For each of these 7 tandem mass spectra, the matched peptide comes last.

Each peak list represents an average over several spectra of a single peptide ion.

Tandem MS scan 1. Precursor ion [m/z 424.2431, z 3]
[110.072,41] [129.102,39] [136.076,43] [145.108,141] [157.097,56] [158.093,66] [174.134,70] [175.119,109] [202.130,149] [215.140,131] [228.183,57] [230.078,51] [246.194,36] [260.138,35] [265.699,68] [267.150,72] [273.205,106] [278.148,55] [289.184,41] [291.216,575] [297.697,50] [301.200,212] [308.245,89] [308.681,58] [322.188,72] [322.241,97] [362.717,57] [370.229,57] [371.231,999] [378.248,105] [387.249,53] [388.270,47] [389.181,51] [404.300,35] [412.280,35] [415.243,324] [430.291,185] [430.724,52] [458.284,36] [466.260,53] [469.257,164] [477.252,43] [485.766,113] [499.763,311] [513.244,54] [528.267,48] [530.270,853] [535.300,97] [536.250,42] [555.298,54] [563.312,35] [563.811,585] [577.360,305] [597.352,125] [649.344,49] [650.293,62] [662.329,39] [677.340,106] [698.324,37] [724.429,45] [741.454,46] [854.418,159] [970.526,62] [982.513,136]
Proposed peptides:
1) [+144.1021]-GVNDFFRK[+144.1021] | secure
Theoretical neutral mass: 1269.7073 Da
Matched intensity: 59%
Explained peaks: y(4)++ at 371.231 | b(4) at 530.270 | y(1) at 291.216 | b(3) at 415.243 | y(3)-NH3 at 577.360 | b(2) at 301.200 | y(2)-NH3 at 430.291 | b(1) at 202.130 | tag ion at 145.108 | y(6)++ at 485.766 | b(5) at 677.340 | a(2) at 273.205 | y(7)++ at 535.300 | a(1) at 174.134 | y(6) at 970.526 | y(4)-NH3++ at 362.717 | b(4)-NH3 at 513.244 | a(3) at 387.249 | internal-ND at 230.078 | y(3)++ at 297.697 | a(5) at 649.344 | y(4) at 741.454 | y(4)-NH3 at 724.429 | y(6)-NH3++ at 477.252 | y(3)-NH3++ at 289.184

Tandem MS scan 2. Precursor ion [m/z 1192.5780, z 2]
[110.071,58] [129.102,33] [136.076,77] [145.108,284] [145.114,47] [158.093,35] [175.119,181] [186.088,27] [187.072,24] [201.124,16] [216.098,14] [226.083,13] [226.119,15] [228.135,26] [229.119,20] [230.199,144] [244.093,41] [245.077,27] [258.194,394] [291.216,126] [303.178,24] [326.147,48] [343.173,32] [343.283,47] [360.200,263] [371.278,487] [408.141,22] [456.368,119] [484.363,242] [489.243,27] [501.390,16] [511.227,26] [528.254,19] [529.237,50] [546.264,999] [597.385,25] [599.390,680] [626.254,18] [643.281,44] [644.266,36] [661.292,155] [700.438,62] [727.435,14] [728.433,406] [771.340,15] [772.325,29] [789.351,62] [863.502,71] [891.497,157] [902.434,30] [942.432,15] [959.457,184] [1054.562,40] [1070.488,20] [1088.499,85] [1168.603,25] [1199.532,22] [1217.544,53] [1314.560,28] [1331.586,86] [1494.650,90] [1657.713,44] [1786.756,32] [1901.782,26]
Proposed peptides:
1) [+144.1021]-LLIDEYYNEEGLQNGEGQR | secure
Theoretical neutral mass: 2383.1414 Da
Matched intensity: 79%
Explained peaks: y(5) at 546.264 | b(4) at 599.390 | b(2) at 371.278 | b(5) at 728.433 | b(1) at 258.194 | tag ion at 145.108 | y(3) at 360.200 | b(3) at 484.363 | y(1) at 175.119 | b(6) at 891.497 | a(1) at 230.199 | a(3) at 456.368 | imm(Y) at 136.076 | a(6) at 863.502 | a(5) at 700.438 | y(5)-NH3 at 529.237 | a(2) at 343.283 | y(6)-NH3 at 643.281 | internal-NE at 244.093 | b(7) at 1054.562 | y(1)-NH3 at 158.093 | y(3)-NH3 at 343.173 | y(4) at 489.243 | internal-DE at 245.077 | internal-GQ at 186.088 | b(8) at 1168.603 | internal-EG at 187.072 | y(2) at 303.178 | internal-DEY at 408.141 | y(11)-NH3 at 1199.532 | y(10)-NH3 at 1070.488 | internal-ID at 229.119 | y(5)-H2O at 528.254 | internal-ID-CO at 201.124 | y(7)-NH3 at 771.340 | internal-NE-CO at 216.098 | internal-NE-H2O at 226.083

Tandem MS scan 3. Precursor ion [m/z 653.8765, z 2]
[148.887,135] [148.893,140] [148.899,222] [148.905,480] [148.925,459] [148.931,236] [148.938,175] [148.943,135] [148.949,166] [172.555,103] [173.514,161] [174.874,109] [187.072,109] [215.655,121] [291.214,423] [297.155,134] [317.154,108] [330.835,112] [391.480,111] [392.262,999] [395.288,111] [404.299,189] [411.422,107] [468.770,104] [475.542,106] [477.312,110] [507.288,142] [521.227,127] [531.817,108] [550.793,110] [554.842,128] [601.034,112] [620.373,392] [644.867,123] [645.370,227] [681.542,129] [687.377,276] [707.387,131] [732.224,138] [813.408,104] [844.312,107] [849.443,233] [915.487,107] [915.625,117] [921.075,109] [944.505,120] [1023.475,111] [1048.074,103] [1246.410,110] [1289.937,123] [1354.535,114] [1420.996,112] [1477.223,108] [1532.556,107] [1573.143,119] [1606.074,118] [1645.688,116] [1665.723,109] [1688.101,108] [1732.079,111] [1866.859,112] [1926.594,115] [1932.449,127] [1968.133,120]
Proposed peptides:
1) [+144.1021]-LTVNDLDTK[+144.1021] | secure
Theoretical neutral mass: 1305.7384 Da
Matched intensity: 26%
Explained peaks: y(2) at 392.262 | y(1) at 291.214 | y(4) at 620.373 | b(5) at 687.377 | y(6) at 849.443 | y(3) at 507.288 | parent-H2O++ at 644.867 | b(7) at 915.487

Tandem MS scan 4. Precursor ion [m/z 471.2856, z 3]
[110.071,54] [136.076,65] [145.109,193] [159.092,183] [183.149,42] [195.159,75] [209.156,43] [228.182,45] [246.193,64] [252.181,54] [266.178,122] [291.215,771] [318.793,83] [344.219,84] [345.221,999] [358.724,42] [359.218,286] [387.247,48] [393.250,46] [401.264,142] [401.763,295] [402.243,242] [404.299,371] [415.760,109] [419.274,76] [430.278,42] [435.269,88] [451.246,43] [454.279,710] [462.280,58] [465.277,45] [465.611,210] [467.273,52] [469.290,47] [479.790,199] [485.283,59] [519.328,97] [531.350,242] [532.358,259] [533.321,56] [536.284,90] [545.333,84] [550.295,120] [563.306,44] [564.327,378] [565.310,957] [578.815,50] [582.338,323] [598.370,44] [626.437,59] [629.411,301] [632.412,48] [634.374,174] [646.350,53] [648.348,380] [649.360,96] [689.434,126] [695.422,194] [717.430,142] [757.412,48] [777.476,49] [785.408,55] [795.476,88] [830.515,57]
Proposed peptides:
1) [+144.1021]-K[+144.1021]NWIQYK[+144.1021] | secure
Theoretical neutral mass: 1410.8349 Da
Matched intensity: 50%
Explained peaks: y(3)-NH3 at 565.310 | y(1) at 291.215 | y(2) at 454.279 | y(3)-H2O at 564.327 | y(3) at 582.338 | b(3)++ at 359.218 | b(2) at 531.350 | parent-NH3+++ at 465.611 | b(5)++ at 479.790 | y(4) at 695.422 | tag ion at 145.109 | imm(W) at 159.092 | b(3) at 717.430 | a(3) at 689.434 | b(2)++ at 266.178 | b(4)++ at 415.760 | imm(Y) at 136.076 | b(4) at 830.515 | b(1)++ at 209.156

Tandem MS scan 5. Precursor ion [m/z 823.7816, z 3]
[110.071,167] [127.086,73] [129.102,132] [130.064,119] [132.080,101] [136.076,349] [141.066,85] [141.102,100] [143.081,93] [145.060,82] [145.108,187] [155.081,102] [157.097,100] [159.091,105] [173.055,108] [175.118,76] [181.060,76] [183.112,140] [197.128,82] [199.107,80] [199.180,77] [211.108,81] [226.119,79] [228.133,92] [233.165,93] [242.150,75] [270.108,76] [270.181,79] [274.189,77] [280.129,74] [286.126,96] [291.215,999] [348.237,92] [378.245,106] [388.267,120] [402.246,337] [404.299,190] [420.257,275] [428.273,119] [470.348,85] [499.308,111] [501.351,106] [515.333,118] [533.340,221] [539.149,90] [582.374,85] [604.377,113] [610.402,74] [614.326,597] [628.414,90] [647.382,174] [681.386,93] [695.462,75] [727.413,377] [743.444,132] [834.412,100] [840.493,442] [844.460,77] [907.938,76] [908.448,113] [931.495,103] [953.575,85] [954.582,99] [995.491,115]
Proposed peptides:
1) [+144.1021]-ISPGDILIFNFLSNM[+15.9949]NLEK[+144.1021] | secure
Theoretical neutral mass: 2468.3229 Da
Matched intensity: 52%
Explained peaks: y(1) at 291.215 | b(5) at 614.326 | b(7) at 840.493 | b(6) at 727.413 | y(2)-H2O at 402.246 | y(2) at 420.257 | y(3) at 533.340 | tag ion at 145.108 | y(4) at 647.382 | y(3)-H2O at 515.333 | y(7) at 995.491 | internal-GD at 173.055 | y(7)-CH4SO at 931.495 | internal-PG at 155.081 | b(8) 13C at 954.582 | internal-NL at 228.133 | b(8) at 953.575 | internal-GD-CO at 145.060 | y(6)-CH4SO at 844.460 | y(1)-NH3 at 274.189 | internal-PGD at 270.108 | internal-PG-CO at 127.086

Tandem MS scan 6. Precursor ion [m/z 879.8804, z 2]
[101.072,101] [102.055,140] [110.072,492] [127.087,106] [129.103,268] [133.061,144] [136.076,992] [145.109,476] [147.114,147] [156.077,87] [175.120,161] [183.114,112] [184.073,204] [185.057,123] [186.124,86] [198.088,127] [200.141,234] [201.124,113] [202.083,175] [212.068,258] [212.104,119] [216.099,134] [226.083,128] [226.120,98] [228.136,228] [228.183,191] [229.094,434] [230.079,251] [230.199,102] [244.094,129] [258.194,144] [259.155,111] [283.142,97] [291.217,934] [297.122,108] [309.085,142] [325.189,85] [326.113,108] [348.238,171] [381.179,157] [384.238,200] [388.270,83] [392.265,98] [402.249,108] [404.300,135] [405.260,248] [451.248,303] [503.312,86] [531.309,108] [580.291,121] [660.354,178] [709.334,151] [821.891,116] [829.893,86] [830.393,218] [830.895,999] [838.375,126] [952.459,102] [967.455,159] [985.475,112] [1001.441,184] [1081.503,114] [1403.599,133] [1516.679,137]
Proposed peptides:
1) [+144.1021]-LGS[+79.9663]FEYEEEC[+57.0215]K[+144.1021] | secure
Theoretical neutral mass: 1757.7463 Da
Matched intensity: 43%
Explained peaks: parent-H3PO4++ at 830.895 | imm(Y) at 136.076 | y(1) at 291.217 | tag ion at 145.109 | y(2) at 451.248 | b(3)-H3PO4 at 384.238 | y(6) at 1001.441 | b(5)-H3PO4 at 660.354 | y(4) at 709.334 | b(1) at 258.194 | imm(E) at 102.055 | y(10)-H3PO4 at 1403.599 | y(5) at 838.375 | y(3) at 580.291 | b(8)-H3PO4 at 1081.503 | b(4)-H3PO4 at 531.309 | b(7)-H3PO4 at 952.459 | a(1) at 230.199

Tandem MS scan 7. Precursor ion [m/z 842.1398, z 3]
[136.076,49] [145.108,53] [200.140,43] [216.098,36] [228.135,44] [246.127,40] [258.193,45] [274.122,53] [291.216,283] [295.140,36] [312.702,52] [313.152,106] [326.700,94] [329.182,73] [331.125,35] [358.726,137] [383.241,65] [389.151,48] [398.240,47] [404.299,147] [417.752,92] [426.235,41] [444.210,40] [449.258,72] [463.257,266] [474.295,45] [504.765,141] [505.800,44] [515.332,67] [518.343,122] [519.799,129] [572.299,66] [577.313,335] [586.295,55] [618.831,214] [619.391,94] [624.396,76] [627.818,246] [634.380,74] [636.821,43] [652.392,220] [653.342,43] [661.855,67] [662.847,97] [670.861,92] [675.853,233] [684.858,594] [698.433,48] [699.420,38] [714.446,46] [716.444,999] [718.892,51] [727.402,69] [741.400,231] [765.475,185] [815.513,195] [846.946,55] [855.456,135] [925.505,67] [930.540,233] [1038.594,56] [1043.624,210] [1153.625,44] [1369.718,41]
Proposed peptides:
1) [+144.1021]-LLGSHIC[+57.0215]IDTNILDVPTNIK[+144.1021] | secure
Theoretical neutral mass: 2523.3974 Da
Matched intensity: 81%
Explained peaks: y(5) at 716.444 | b(11)++ at 684.858 | b(9)++ at 577.313 | y(1) at 291.216 | b(7)++ at 463.257 | b(11)-H2O++ at 675.853 | y(7) at 930.540 | b(12)++ at 741.400 | b(5) at 652.392 | b(10)-H2O++ at 618.831 | y(8) at 1043.624 | y(6) at 815.513 | b(6) at 765.475 | y(2) at 404.299 | y(5)++ at 358.726 | b(14)++ at 855.456 | b(8)++ at 519.799 | y(3) at 518.343 | internal-PTN at 313.152 | y(4) at 619.391 | b(5)++ at 326.700 | a(5) at 624.396 | b(5)-H2O at 634.380 | internal-TNI at 329.182 | b(4) at 515.332 | b(7) at 925.505 | b(6)++ at 383.241 | b(8) at 1038.594 | b(14)-NH3++ at 846.946 | tag ion at 145.108 | internal-IC[+57.0215] at 274.122 | internal-C[+57.0215]ID at 389.151 | y(5)-H2O at 698.433 | b(1) at 258.193 | internal-NI at 228.135 | b(9) at 1153.625 | internal-NI-CO at 200.140 | internal-PTNI at 426.235 | internal-IC[+57.0215]-CO at 246.127 | internal-IDTN at 444.210 | y(5)-NH3 at 699.420 | internal-PTN-H2O at 295.140 | internal-TN at 216.098 | internal-DTN at 331.125

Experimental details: Taxonomy: Plasmodium falciparum. Fragmented using HCD.